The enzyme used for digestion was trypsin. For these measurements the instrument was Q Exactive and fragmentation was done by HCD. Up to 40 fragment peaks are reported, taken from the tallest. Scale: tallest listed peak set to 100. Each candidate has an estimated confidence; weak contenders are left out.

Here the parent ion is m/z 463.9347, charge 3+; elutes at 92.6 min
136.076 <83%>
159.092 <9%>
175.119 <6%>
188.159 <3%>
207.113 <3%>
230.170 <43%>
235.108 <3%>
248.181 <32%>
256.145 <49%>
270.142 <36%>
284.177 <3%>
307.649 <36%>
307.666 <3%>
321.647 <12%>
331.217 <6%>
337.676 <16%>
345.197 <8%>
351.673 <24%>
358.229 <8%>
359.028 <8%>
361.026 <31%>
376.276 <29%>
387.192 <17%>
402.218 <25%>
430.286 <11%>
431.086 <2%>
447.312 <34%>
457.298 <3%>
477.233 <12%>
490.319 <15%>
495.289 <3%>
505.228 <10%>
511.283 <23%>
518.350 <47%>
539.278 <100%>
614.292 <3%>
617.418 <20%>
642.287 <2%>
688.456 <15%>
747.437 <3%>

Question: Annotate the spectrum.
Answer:
| m/z | ion |
|---|---|
| 136.076 | immonium Y |
| 207.113 | internal YA-CO |
| 230.170 | tag ion |
| 235.108 | internal YA |
| 270.142 | b3 2+ |
| 345.197 | b1 |
| 351.673 | b4 2+ |
| 376.276 | y1 |
| 387.192 | b5 2+ |
| 402.218 | b2 |
| 430.286 | y2-NH3 |
| 447.312 | y2 |
| 511.283 | a3 |
| 518.350 | y3 |
| 539.278 | b3 |
| 617.418 | y4 |
| 688.456 | y5 |

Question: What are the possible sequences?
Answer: (tmt)-DGHYAVAAK(tmt) 99%

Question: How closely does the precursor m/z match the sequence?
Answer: Error in ppm: +0.3 (calculated m/z 463.9345).